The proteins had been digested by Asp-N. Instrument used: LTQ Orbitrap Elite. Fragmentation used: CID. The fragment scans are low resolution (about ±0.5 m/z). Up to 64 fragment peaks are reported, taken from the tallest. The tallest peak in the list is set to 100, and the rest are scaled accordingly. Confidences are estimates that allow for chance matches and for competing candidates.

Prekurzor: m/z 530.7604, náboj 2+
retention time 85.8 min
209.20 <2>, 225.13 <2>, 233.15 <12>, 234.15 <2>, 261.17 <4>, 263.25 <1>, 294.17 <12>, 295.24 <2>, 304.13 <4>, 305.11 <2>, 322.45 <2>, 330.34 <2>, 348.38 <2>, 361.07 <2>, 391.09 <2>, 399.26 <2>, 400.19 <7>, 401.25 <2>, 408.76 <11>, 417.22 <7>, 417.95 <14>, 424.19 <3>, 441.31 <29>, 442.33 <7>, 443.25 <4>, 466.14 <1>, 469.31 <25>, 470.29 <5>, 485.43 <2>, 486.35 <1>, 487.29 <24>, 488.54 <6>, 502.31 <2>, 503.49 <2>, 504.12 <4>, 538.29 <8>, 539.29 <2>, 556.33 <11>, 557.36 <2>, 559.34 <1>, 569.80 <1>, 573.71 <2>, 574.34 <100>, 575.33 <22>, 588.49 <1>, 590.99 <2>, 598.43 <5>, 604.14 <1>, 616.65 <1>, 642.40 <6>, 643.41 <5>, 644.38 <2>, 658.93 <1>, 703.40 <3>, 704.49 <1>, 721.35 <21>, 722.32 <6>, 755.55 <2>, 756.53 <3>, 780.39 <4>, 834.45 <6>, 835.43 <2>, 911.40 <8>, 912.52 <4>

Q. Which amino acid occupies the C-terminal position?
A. Leucine or isoleucine, symbol L/I.

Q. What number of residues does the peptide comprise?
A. The peptide has 9 residues.

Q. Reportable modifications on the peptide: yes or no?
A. Nope.

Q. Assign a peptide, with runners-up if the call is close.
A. EPLFSSHML, almost certain

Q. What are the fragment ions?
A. y5+ (574.34) | b4-H2O+ (469.31) | y4+ or b4+ (487.29) | y5+ isotope (575.33) | y6+ (721.35) | y7++ (417.95) | y7-H2O++ (408.76) | b5-H2O+ or y5-H2O+ (556.33) | b8-H2O+ (911.40) | y3+ (400.19) | y6+ isotope (722.32) | y7+ (834.45) | b4-H2O+ isotope (470.29) | b7-H2O+ (780.39) | b8-H2O+ isotope (912.52) | y6-H2O+ (703.40) | y7+ isotope (835.43) | y3+ isotope (401.25) | y6-H2O+ isotope (704.49)

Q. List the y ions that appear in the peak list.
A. y3, y5, y6 and y7.

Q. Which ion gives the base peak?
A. Peak m/z 574.34 -> y5+: the last 5 residues (SSHML), charge 1+.

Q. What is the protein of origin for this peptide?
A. Fructose-bisphosphate aldolase (fba1, P36580), residues 134 to 142.